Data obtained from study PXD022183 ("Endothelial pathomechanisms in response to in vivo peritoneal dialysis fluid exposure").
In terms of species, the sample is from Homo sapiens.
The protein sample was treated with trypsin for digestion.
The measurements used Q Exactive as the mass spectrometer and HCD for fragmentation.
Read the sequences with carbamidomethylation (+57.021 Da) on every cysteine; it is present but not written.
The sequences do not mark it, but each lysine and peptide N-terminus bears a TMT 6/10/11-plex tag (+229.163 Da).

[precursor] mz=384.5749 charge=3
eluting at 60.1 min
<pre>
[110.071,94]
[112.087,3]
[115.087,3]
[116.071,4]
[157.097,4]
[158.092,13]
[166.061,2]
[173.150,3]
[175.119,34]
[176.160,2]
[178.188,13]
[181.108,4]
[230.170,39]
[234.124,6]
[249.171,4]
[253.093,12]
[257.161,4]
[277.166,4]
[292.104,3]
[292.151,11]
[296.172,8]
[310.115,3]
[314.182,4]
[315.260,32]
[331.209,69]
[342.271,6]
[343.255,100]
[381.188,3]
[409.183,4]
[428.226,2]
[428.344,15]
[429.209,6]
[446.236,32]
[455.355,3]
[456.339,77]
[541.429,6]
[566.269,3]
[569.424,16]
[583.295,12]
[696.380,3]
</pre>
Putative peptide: LLIHDGVR (confidence 99%)
Modified residues: only the fixed ones | Calculated mass: 1150.7025 Da | Error: +0.3 ppm | Cleavages seen: 6 of 7 | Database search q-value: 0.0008 | Protein match: Phospholysine phosphohistidine inorganic pyrophosphate phosphatase (LHPP, Q9H008) | Organism: Homo sapiens | Observed mass: 1150.703 Da | Order not shown by the fragments: G6-V7
Identified fragments: imm H 110.071 | imm R-NH3 112.087 | GV internal 157.097 | y1-NH3 158.092 | y1 175.119 | intact tag 230.170 | HD internal 253.093 | y2-NH3 257.161 | y5++ 292.151 | HDG internal 310.115 | y3-NH3 314.182 | a1 315.260 | y3 331.209 | b1 343.255 | HDGV internal 409.183 | y4-H2O 428.226 | a2 428.344 | y4-NH3 429.209 | y4 446.236 | b2 456.339 | a3 541.429 | y5-NH3 566.269 | b3 569.424 | y5 583.295 | y6 696.380